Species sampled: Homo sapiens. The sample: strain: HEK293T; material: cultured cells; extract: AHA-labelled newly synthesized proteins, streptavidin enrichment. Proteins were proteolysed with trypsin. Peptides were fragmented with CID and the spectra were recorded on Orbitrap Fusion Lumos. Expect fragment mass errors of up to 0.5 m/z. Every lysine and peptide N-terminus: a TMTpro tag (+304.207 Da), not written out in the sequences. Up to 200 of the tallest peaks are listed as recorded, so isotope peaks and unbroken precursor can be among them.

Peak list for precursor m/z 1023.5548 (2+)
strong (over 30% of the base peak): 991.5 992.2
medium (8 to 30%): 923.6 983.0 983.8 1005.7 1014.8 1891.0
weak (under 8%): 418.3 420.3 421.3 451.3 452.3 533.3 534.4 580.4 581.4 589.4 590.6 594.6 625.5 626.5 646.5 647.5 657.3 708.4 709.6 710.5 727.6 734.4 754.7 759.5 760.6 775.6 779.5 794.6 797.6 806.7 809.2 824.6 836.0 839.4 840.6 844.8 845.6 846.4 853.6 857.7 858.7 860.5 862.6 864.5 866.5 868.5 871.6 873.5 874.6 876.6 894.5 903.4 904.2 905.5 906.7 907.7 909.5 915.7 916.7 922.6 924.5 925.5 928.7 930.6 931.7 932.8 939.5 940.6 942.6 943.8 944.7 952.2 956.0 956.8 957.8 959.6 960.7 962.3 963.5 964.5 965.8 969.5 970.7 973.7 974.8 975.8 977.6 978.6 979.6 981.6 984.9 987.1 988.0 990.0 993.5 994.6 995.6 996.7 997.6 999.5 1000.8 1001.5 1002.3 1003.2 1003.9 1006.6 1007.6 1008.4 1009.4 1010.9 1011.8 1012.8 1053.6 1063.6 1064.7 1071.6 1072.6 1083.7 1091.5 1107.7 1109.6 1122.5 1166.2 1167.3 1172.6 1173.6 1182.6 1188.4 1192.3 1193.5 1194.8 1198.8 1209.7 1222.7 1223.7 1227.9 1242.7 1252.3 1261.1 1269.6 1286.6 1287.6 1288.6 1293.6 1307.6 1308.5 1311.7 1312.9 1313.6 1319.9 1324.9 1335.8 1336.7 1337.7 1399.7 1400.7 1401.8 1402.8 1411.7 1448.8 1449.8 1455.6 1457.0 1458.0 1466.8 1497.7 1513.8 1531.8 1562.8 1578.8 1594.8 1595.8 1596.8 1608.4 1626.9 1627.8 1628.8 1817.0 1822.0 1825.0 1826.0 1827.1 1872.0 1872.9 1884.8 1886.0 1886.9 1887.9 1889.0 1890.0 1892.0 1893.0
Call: DLLLNTM[+15.9949]SQ[+0.9840]EEK
Conf.: 40%
Other possibilities: DLLLN[+0.9840]TM[+15.9949]SQEEK [20%]; something else [40%]
Annotation (first sequence): b1 420.3, b1 isotope 421.3, y1 451.3, y1 isotope 452.3, b2 533.3, y2 580.4, y2 isotope 581.4, b3 646.5, b3 isotope 647.5, b4 759.5, a5 845.6, b5 873.5, y5 925.5, p-H2O 2+ 1014.8, y7 1173.6, y8 1287.6, y8 isotope 1288.6, y9 1400.7, y9 isotope 1401.8, b10 1466.8, b11 1595.8, b11 isotope 1596.8, y11 1626.9, y11 isotope 1627.8